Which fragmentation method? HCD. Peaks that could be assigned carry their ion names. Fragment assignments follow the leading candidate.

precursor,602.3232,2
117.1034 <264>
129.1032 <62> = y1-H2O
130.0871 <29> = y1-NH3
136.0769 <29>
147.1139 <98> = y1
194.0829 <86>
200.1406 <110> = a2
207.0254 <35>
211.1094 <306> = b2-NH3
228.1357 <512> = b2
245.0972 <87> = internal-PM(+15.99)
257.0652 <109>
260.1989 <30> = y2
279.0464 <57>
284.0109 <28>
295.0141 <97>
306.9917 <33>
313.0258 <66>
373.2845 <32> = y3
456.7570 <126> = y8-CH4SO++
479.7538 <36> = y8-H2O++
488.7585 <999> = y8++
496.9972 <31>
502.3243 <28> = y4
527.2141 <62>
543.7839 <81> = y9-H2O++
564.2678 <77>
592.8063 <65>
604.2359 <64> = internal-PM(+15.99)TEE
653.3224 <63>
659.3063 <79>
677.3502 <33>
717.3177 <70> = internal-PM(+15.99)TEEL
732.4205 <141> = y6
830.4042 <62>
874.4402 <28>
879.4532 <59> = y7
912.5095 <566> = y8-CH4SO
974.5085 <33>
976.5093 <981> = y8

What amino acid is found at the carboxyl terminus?
That is lysine (K).

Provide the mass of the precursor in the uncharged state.
1202.632 Da, which is the difference m/z − 1.00728 multiplied by 2.

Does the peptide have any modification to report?
Yes. What should be reported: oxidation on M4.

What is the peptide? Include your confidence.
VQPM(+15.99)TEELLK
Assignment confidence: high, 99%

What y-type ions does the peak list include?
y1, y2, y3, y4, y6, y7 and y8.